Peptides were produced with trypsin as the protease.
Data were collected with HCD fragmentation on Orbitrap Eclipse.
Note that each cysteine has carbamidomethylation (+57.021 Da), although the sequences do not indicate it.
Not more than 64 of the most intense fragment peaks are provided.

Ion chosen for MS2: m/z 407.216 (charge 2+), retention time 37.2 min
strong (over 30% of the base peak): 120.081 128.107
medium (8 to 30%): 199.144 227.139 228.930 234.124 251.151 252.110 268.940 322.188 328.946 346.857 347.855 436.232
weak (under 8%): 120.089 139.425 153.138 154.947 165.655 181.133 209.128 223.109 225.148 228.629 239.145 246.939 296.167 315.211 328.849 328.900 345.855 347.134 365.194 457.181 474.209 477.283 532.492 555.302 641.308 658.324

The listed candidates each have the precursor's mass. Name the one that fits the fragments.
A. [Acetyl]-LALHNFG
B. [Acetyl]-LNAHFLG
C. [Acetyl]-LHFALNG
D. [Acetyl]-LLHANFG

Answer: A

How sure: very likely, 90%
Peak identities:
Imm-F	120.081
a1	128.107
a2	199.144
b2-H2O	209.128
y2	223.109
b2	227.139
b4++	239.145
internal LH	251.151
internal HN	252.110
b5++	296.167
internal ALH	322.188
internal LHN	365.194
internal ALHN	436.232
y4-NH3	457.181
y4	474.209
b4	477.283
y6-NH3	641.308
y6	658.324